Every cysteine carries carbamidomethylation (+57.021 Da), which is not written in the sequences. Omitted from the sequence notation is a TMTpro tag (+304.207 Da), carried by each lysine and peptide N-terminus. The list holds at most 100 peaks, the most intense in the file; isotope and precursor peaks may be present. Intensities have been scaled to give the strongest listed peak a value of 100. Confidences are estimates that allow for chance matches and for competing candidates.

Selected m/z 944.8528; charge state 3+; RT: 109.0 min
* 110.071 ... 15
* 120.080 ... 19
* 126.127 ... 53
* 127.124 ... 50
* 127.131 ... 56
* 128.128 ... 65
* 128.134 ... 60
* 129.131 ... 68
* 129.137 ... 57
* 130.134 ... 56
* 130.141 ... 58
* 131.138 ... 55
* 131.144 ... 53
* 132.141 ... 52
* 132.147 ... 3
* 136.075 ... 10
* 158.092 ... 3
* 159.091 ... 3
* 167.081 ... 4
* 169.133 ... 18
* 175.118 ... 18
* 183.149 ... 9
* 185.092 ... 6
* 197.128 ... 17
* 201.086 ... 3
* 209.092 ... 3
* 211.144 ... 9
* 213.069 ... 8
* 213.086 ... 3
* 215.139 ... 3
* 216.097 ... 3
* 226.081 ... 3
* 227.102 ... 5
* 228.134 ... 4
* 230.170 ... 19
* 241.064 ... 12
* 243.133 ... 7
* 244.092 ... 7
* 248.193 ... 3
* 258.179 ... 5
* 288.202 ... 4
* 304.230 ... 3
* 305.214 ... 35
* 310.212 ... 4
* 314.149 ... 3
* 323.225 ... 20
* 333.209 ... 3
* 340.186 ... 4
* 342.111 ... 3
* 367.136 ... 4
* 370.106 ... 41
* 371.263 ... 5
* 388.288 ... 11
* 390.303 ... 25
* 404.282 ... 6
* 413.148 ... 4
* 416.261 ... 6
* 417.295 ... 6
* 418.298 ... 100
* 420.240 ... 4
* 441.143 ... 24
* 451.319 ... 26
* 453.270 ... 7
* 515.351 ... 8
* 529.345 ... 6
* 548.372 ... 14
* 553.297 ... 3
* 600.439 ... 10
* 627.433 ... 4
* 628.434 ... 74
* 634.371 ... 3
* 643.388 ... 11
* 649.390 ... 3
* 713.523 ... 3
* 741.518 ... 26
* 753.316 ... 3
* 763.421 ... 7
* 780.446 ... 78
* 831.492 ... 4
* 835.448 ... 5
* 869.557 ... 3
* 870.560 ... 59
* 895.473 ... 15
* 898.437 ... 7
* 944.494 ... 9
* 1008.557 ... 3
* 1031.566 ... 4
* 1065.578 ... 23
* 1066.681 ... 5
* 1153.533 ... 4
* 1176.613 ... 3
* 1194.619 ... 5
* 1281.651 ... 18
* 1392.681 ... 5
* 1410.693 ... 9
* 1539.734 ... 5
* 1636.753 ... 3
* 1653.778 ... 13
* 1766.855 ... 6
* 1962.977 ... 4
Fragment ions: y1+ +R 175.118, y2+ +I 288.202, y3+ +Q 416.261, y4+ +I 529.345, y5+ +N 643.388, y6+ +H 780.446, y7+ +D 895.473, y8+ +I 1008.557, y9+ +G 1065.578, y10+ +E 1194.619, y11+ +S 1281.651, y12+ +E 1410.693, y13+ +E 1539.734, y14+ +N 1653.778, y15+ +I 1766.855, y17+ +PV 1962.977, b1+ +L 418.298, b2+ +P 515.351, b3+ +I 628.434, b4+ +I 741.518, b5+ +E 870.560, b7+ +PV 1066.681, y1-NH3+ 158.092, y6-NH3+ 763.421, y10-H2O+ 1176.613, y12-H2O+ 1392.681, y14-NH3+ 1636.753, a1+ 390.303, a3+ 600.439, a4+ 713.523, int(PV-CO) 169.133, int(PI-CO) 183.149, int(PV) 197.128, int(EP-H2O) 209.092, int(PI) 211.144, int(IE-CO) 215.139, int(NE-CO) 216.097, int(NE-H2O) 226.081, int(EP) 227.102, int(IN) 228.134, int(IE) 243.133, int(NE) 244.092, int(PVI) 310.212, int(IEP) 340.186, int(DHN) 367.136, int(PIIE) 453.270, int(PVINE) 553.297, int(PIIEPV) 649.390, immonium H 110.071, intact tag 305.214, reporter ion 126.127, reporter ion 127.124, reporter ion 127.131, reporter ion 128.128, reporter ion 128.134, reporter ion 129.131, reporter ion 129.137, reporter ion 130.134, reporter ion 130.141, reporter ion 131.138, reporter ion 131.144, reporter ion 132.141, reporter ion 132.147
Best match: LPIIEPVINEESEGIDHNIQIR
Conf.: 99%
Close rivals: none close
Molecular formula: C119[13C]7H207N31[15N]2O40; Calculated mass: 2831.5354 Da; Matched intensity: 81%; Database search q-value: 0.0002; Protein: Non-structural maintenance of chromosomes element 4 (Nsmce4a, G3XA30); Position in protein: 323-344

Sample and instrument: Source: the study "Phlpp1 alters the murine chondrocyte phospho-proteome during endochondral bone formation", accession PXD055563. The analysed material came from Mus musculus. Experimental condition: material: chondrocytes; extract: total protein (unenriched); fraction: 01. Digestion enzyme: trypsin. The mass spectrometer was Orbitrap Fusion Lumos.